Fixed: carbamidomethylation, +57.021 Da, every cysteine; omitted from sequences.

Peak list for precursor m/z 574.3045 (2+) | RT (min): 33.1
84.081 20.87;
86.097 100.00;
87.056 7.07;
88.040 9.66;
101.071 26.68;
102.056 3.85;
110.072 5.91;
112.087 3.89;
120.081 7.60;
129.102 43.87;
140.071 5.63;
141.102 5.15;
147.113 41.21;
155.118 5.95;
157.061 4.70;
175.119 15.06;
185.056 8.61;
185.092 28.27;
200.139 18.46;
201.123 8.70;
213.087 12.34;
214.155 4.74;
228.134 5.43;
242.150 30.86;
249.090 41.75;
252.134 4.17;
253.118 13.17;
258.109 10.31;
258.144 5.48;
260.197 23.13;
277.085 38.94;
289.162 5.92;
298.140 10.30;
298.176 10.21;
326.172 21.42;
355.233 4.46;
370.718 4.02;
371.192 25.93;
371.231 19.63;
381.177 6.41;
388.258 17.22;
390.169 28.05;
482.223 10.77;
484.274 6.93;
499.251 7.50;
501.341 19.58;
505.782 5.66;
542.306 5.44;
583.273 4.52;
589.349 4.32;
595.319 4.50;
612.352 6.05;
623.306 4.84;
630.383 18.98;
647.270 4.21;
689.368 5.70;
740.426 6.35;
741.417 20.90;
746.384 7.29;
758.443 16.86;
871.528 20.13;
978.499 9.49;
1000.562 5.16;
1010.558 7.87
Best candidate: M[Oxidation]EIQEIQLK
Match probability: 50%
Other contenders: M[Oxidation]ELQEIQLK (prob. 50%)
These differ only by I and L, which have the same mass.
Neutral mass: 1146.594 Da
Peak labels (top candidate): 147.113 (y1), 260.197 (y2), 388.258 (y3), 501.341 (y4), 630.383 (y5), 758.443 (y6), 871.528 (y7), 1000.562 (y8), 277.085 (b2), 390.169 (b3), 647.270 (b5), 129.102 (y1-H2O), 371.231 (y3-NH3), 740.426 (y6-H2O), 741.417 (y6-NH3), 370.718 (y6-H2O^2), 213.087 (b2-CH4SO), 326.172 (b3-CH4SO), 583.273 (b5-CH4SO), 249.090 (a2), 542.306 (prec-CH4SO^2), 214.155 (internal-IQ-CO), 242.150 (internal-IQ), 258.109 (internal-QE), 355.233 (internal-IQL), 371.192 (internal-EIQ), 484.274 (internal-IQEI), 499.251 (internal-QEIQ), 84.081 (immonium K-NH3), 86.097 (immonium L/I), 101.071 (immonium Q), 102.056 (immonium E)

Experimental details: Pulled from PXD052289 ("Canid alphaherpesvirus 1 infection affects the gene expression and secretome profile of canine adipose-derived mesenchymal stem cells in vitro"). This sample is of Canis lupus familiaris origin. Experimental condition: material: secretome (conditioned medium) of adipose-derived mesenchymal stem cells; medium: DMEM low glucose. Proteins were digested with trypsin. Mass spectrometer used: Q Exactive Plus.